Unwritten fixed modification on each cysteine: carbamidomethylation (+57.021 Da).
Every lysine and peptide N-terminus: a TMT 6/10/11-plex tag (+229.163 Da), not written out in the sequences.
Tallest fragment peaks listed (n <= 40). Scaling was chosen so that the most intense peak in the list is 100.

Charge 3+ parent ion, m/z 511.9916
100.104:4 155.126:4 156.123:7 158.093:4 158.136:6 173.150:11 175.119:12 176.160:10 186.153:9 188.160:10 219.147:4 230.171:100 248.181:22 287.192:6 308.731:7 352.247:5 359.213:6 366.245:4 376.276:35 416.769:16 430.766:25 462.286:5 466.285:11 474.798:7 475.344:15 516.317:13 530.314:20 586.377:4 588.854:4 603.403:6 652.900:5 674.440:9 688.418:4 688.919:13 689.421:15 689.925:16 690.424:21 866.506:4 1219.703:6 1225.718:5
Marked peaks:
y1 +K: 376.276
y2 +V: 475.344
y3 +Q: 603.403
y4 +A: 674.440
b1 +G: 287.192
b3 2+ +KS: 366.245
b4 2+ +E: 430.766
b5 2+ +A: 466.285
b6 2+ +Q: 530.314
y3-NH3: 586.377
cleaved tag: 230.171
Candidate sequences: {"GKSEAQVK": 0.99}
Elemental formula: C59[13C]12H123N14[15N]3O19
Share of listed intensity explained: 48%
Backbone bonds with an ion: 6 of 7
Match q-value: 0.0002
Precursor neutral mass: 1532.953 Da
Residues whose order the peaks leave open: K2-S3

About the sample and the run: Derived from Emiliania huxleyi. Proteolysis: trypsin. The spectra come from Q Exactive HF, and fragmentation was by HCD.